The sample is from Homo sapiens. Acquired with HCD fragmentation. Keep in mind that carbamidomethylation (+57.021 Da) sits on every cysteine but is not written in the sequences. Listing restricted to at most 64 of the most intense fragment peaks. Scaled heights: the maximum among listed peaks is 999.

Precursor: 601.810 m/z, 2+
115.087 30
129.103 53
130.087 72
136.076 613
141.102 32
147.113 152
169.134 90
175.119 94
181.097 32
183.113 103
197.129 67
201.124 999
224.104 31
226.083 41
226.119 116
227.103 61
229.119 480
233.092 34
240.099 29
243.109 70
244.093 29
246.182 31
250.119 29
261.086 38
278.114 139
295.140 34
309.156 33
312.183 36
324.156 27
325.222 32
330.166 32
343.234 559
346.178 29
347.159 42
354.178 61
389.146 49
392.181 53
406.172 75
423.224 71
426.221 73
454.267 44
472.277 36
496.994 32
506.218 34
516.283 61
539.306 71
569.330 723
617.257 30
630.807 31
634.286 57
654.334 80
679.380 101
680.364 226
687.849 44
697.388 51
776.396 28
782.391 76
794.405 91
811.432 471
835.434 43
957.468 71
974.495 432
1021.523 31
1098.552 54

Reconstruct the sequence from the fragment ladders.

The precursor at m/z 601.810 with charge 2+ has a neutral mass of 1201.605 Da.

y series (read from the C-terminus; start 19.018, water plus a proton):
y1 147.113: +128.095 = K
y2 246.182: +99.069 = V
y3 343.234: +97.052 = P
y4 472.277: +129.043 = E
y5 569.330: +97.053 = P
y6 697.388: +128.058 = Q
y7 811.432: +114.044 = N
y8 974.495: +163.063 = Y
From the end of the y ladder to the whole peptide (MH+): 228.12 = maybe D + L/I, or E + V; order not shown

b ladder (N-terminus first), start = proton (1.007):
b2 229.119: +228.112 = maybe D + L/I, or E + V, or M + P; order not shown
b3 392.181: +163.062 = Y
b5 634.286: +242.105 = maybe N + Q; order not shown

Together the steps give <gap 228.112>YNQPEPVK, with each open stretch written as its mass.

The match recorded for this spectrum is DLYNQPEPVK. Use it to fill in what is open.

228.112 = DL (calculated 228.111)
The whole peptide comes to 1201.598 Da, against 1201.605 measured.

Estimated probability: 0.99
Explained peaks: y1-18 129.10 | y1-17 130.09 | imm. Y 136.08 | y1 147.11 | internal PV-28 169.13 | internal PV 197.13 | a2 201.12 | internal QP 226.12 | internal PE 227.10 | b2 229.12 | internal NQ 243.11 | y2 246.18 | internal YN-28 250.12 | internal YN 278.11 | internal PEP 324.16 | y3-18 325.22 | y3 343.23 | b3 392.18 | internal YNQ 406.17 | internal PEPV 423.22 | y4-18 454.27 | y4 472.28 | y5 569.33 | b5-17 617.26 | b5 634.29 | y6-18 679.38 | y6-17 680.36 | y6 697.39 | y7-17 794.41 | y7 811.43 | y8-17 957.47 | y8 974.50